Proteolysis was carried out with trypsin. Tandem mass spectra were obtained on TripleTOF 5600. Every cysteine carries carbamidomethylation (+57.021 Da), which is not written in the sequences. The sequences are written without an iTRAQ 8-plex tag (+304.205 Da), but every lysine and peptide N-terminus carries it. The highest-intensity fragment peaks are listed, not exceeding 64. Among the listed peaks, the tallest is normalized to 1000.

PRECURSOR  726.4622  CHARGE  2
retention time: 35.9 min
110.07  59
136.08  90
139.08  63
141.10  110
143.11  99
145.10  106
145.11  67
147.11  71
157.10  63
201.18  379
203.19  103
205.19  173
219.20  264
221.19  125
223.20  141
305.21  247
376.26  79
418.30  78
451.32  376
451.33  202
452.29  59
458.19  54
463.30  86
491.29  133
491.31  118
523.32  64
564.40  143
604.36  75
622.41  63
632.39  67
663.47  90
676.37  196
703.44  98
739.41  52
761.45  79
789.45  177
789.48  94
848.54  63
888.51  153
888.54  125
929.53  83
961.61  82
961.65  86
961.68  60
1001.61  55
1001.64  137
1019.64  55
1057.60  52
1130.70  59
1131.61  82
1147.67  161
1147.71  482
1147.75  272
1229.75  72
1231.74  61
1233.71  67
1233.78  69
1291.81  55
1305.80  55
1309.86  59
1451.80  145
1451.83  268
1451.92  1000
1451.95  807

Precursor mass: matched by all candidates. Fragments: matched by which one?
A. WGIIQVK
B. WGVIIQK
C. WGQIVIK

The answer is WGQIVIK, option C. Matched b and y ions per candidate: 4 for A, 4 for B and 9 for C.

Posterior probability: 98%
Peak identities:
mz,ion
1451.92,p
451.32,y1
305.21,tag ion
676.37,b3
789.45,b4
888.51,b5
564.40,y2
491.29,b1
663.47,y3
463.30,a1
961.65,y6
1001.61,b6